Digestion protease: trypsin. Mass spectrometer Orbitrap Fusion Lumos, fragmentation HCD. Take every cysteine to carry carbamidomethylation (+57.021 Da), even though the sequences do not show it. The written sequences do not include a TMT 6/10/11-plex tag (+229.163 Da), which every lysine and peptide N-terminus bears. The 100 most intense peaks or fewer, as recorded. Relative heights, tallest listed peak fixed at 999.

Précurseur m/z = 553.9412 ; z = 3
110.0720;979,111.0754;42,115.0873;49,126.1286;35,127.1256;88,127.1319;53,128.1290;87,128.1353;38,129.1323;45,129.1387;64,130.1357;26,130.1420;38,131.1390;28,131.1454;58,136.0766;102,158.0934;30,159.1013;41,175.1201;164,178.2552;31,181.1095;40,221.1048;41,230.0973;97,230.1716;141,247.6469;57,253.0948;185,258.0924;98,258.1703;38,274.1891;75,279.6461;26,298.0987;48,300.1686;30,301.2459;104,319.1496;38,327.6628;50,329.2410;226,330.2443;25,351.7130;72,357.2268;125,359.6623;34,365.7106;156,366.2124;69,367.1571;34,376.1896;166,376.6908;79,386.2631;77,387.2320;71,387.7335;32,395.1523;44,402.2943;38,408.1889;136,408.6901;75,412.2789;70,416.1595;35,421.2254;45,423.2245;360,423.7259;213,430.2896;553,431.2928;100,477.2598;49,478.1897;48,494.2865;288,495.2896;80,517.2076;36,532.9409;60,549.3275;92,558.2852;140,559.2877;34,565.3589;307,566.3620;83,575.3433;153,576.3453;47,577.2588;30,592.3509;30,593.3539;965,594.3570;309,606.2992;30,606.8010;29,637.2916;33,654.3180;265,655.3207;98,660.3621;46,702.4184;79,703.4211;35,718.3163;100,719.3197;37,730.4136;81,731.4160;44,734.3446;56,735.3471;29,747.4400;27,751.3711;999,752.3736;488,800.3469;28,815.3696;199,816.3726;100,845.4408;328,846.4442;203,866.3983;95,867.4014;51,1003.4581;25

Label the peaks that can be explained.
175.1201	y1
274.1891	y2
421.2254	y3
558.2852	y4
279.6461	y4++
718.3163	y5
359.6623	y5++
815.3696	y6
408.1889	y6++
329.2410	b1
430.2896	b2
593.3539	b3
730.4136	b4
365.7106	b4++
845.4408	b5
423.2245	b5++
158.0934	y1-NH3
357.2268	y3-CH4SO
494.2865	y4-CH4SO
247.6469	y4-CH4SO++
654.3180	y5-CH4SO
327.6628	y5-CH4SO++
751.3711	y6-CH4SO
376.1896	y6-CH4SO++
866.3983	y7-CH4SO
1003.4581	y8-CH4SO
412.2789	b2-H2O
575.3433	b3-H2O
734.3446	b10-H2O++
301.2459	a1
402.2943	a2
565.3589	a3
702.4184	a4
230.0973	internal PC-CO
253.0948	internal HD
258.0924	internal PC
298.0987	internal CH
395.1523	internal PCH
416.1595	internal YHD
517.2076	internal TYHD
110.0720	Imm-H
136.0766	Imm-Y
230.1716	whole tag
126.1286	reporter
127.1256	reporter
127.1319	reporter
128.1290	reporter
128.1353	reporter
129.1323	reporter
129.1387	reporter
130.1357	reporter
130.1420	reporter
131.1390	reporter
131.1454	reporter
111.0754	Imm-H iso1
330.2443	b1 iso1
366.2124	b4++ iso1
376.6908	y6-CH4SO++ iso1
408.6901	y6++ iso1
423.7259	b5++ iso1
431.2928	b2 iso1
495.2896	y4-CH4SO iso1
559.2877	y4 iso1
566.3620	a3 iso1
576.3453	b3-H2O iso1
594.3570	b3 iso1
655.3207	y5-CH4SO iso1
703.4211	a4 iso1
719.3197	y5 iso1
731.4160	b4 iso1
752.3736	y6-CH4SO iso1
816.3726	y6 iso1
846.4442	b5 iso1
867.4014	y7-CH4SO iso1

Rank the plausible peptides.
VTYHDPCHM(+15.99)VR
Match confidence: high
Could also be: none close

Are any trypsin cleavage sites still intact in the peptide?
No, none.

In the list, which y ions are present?
y1, y2, y3, y4, y5 and y6.